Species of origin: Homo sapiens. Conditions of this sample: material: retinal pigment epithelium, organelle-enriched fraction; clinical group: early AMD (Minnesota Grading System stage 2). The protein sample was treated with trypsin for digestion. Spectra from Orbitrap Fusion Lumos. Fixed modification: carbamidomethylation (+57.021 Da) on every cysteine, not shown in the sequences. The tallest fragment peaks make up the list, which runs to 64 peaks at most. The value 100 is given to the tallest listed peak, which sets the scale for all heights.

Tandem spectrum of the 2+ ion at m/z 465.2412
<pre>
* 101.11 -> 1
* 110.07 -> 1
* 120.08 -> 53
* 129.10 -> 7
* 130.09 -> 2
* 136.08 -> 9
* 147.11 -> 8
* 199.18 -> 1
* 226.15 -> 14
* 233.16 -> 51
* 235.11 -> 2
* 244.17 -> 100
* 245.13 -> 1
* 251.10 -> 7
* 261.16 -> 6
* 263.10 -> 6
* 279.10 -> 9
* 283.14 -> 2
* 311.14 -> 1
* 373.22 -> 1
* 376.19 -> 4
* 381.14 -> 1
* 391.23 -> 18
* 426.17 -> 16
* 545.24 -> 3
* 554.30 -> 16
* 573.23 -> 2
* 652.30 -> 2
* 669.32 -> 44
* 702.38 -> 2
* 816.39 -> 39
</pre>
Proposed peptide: LFDYFPK - 0.99
Modifications: none; Elemental formula: C48H64N8O11; Theoretical neutral mass: 928.4695 Da; Mass error: -1.7 ppm; Neutral mass: 928.468 Da
Assignments:
m/z 101.11: immonium K
m/z 120.08: immonium F
m/z 129.10: y1-H2O
m/z 130.09: y1-NH3
m/z 136.08: immonium Y
m/z 147.11: y1
m/z 226.15: y2-H2O
m/z 233.16: a2
m/z 235.11: internal FD-CO
m/z 244.17: y2
m/z 245.13: internal FP
m/z 251.10: internal DY-CO
m/z 261.16: b2
m/z 263.10: internal FD
m/z 279.10: internal DY
m/z 283.14: internal YF-CO
m/z 311.14: internal YF
m/z 373.22: y3-H2O
m/z 376.19: b3
m/z 391.23: y3
m/z 426.17: internal FDY
m/z 554.30: y4
m/z 573.23: internal FDYF
m/z 652.30: y5-NH3
m/z 669.32: y5
m/z 816.39: y6